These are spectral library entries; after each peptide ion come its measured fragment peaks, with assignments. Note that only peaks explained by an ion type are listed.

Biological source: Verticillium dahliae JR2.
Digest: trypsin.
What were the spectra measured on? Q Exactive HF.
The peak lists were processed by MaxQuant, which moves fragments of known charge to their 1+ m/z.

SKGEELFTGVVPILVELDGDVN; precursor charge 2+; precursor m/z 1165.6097
183.149 15 int(PI-CO)
185.165 4 int(LV-CO)
197.129 4 int(VP)
211.144 15 int(PI)
213.160 5 int(LV)
215.103 4 y2-NH3
216.135 5 b2
229.118 12 int(VE)
232.130 11 y2
243.134 5 int(EL)
258.144 6 int(TGV)
272.124 6 int(GDV)
288.083 25 int(DGD)
324.228 33 int(PIL)
342.203 11 int(LVE)
357.211 4 int(TGVV)
387.151 15 y4-NH3
401.166 13 int(LDGD)
423.296 24 int(VPIL)
457.230 4 int(VELD)
519.205 4 y5
531.239 6 b5
552.340 29 int(PILVE)
632.289 10 y6
644.326 14 b6
665.423 14 int(PILVEL)
761.330 7 y7
773.383 4 b7-H2O
791.394 18 b7
874.429 4 b8-H2O
892.439 12 b8
949.461 8 b9
1020.534 6 a10
1030.516 11 b10-H2O
1048.530 50 b10
1119.597 6 a11
1129.588 14 b11-H2O
1147.599 100 b11
1183.623 13 y11
1357.731 20 b13
1470.818 17 b14
1569.880 19 b15
1698.916 6 b16
P(correct): 99%